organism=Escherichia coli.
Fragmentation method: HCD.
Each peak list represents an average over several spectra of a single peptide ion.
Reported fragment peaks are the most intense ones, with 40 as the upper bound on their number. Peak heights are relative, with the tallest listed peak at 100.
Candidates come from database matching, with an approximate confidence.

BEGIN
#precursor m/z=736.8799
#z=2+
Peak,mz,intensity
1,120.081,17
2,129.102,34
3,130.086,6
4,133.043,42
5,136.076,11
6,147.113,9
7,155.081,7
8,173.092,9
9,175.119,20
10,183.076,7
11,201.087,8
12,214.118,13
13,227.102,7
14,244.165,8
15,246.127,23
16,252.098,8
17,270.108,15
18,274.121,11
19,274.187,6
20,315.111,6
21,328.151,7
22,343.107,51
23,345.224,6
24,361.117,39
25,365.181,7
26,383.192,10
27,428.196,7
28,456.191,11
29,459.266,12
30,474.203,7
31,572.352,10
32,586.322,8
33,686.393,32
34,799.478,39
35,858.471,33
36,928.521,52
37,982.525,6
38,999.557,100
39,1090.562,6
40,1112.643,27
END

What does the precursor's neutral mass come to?
Subtract 1.00728 from the m/z and multiply the result by 2: 1471.745 Da.

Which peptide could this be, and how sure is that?
EAC(cam)IAELNLNAVR [firm]

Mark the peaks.
133.043 immonium C(cam) | 173.092 a2 | 175.119 y1 | 183.076 b2-H2O | 201.087 b2 | 246.127 internal C(cam)I-CO | 274.121 internal C(cam)I | 274.187 y2 | 343.107 b3-H2O | 345.224 y3 | 361.117 b3 | 456.191 b4-H2O | 459.266 y4 | 474.203 b4 | 572.352 y5 | 686.393 y6 | 799.478 y7 | 928.521 y8 | 982.525 y9-NH3 | 999.557 y9 | 1112.643 y10

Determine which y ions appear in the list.
y1, y2, y3, y4, y5, y6, y7, y8, y9 and y10.

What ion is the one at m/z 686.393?
Peak at m/z 686.393, assigned y6: the last 6 residues (NLNAVR), charge 1+.

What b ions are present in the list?
b2, b3 and b4.